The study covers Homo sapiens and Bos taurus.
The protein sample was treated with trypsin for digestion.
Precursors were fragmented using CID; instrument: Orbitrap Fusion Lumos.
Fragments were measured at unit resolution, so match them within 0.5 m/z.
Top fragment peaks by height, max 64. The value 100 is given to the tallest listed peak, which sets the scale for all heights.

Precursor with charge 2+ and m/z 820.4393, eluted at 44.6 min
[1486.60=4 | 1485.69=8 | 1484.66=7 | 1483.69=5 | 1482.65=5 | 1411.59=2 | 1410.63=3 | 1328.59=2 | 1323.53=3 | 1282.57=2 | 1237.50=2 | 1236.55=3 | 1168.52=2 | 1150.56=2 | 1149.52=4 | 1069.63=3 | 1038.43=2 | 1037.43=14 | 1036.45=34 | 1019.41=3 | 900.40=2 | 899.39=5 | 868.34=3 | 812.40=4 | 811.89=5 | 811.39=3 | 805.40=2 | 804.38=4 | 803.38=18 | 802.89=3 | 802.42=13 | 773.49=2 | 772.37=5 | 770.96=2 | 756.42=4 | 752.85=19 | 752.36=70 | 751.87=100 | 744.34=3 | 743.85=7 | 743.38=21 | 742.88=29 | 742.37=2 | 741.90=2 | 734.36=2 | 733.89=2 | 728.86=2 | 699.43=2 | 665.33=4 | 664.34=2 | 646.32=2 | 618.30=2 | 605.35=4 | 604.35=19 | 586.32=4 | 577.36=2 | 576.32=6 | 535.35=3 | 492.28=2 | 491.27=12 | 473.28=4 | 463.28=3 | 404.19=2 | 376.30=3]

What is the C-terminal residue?
Histidine, H.

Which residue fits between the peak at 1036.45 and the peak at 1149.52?
The interval measures 113.07 and matches leucine or isoleucine (L/I), residue mass 113.08.

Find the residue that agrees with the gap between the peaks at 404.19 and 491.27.
The residue mass of serine (S) is 87.03, which matches the gap of 87.08.

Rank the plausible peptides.
[+229.1629]-SSSLPASQNNLRH, probability 99%

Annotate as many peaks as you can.
868.34,y7
1036.45,y9
1149.52,y10
1236.55,y11
1323.53,y12
404.19,b2
491.27,b3
604.35,b4
772.37,b6
1328.59,b11
1484.66,b12
742.88,b12²⁺
1019.41,y9-NH3
473.28,b3-H2O
586.32,b4-H2O
376.30,a2
463.28,a3
576.32,a4
811.39,p-H2O²⁺
492.28,b3 iso1
605.35,b4 iso1
773.49,b6 iso1
1037.43,y9 iso1
1150.56,y10 iso1
1237.50,y11 iso1
1485.69,b12 iso1

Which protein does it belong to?
ADP-ribosylation factor-like protein 2-binding protein (ARL2BP, Q9Y2Y0, Homo sapiens), residues 151 to 163.

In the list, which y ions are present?
y7, y9, y10, y11 and y12.

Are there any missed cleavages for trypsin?
Missed cleavages: 1; C-terminal to R12.

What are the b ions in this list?
b2, b3, b4, b6, b11 and b12.